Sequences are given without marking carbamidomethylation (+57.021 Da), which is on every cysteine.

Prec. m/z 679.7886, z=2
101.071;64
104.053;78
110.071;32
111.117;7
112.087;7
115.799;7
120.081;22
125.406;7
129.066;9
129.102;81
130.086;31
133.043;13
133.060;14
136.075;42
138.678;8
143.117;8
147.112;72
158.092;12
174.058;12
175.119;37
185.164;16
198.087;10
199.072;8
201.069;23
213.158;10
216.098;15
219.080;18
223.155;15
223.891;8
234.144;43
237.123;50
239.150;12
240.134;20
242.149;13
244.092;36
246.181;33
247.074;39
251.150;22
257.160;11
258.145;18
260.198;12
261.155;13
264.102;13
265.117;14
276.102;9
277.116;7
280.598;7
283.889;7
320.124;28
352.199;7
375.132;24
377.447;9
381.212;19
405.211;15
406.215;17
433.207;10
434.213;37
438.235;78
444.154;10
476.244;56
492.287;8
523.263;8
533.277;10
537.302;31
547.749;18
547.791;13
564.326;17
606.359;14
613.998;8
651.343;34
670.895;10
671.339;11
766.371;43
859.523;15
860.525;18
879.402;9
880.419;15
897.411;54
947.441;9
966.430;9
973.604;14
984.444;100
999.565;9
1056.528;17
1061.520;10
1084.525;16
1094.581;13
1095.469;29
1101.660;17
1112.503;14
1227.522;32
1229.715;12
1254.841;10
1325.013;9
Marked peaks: 147.112: y1 +K | 234.144: y2 +S | 381.212: y3 +F | 438.235: y4 +G | 537.302: y5 +V | 651.343: y6 +N | 766.371: y7 +D | 897.411: y8 +M | 984.444: y9 +S | 1112.503: y10 +Q | 1227.522: y11 +D | 247.074: b2 +MD | 375.132: b3 +Q | 129.102: y1-18 | 130.086: y1-17 | 879.402: y8-18 | 966.430: y9-18 | 1095.469: y10-17 | 547.749: y10-18(2+) | 444.154: b4-18 | 219.080: a2 | 101.071: Q immonium | 104.053: M immonium | 120.081: F immonium
Candidates, best first: {"MDQSMDNVGFSK": "99%"}
Modifications: none; Calculated mass: 1357.5642 Da; Error: -1.2 ppm; Intensity explained: 47%; Bond coverage: 11 of 11; From protein: Unconventional myosin-VI-like isoform X1 (LOC116306798, A0A6P8J413); Protein positions: 295-306; Observed mass: 1357.563 Da

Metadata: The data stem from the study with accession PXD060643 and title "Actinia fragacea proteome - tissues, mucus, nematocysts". Derived from Actinia fragacea. Experimental condition: material: nematocysts; extract: SDT buffer protein extract, trypsin digest. Proteins were subjected to digestion with trypsin. The mass spectrometer used for acquisition was Q Exactive HF.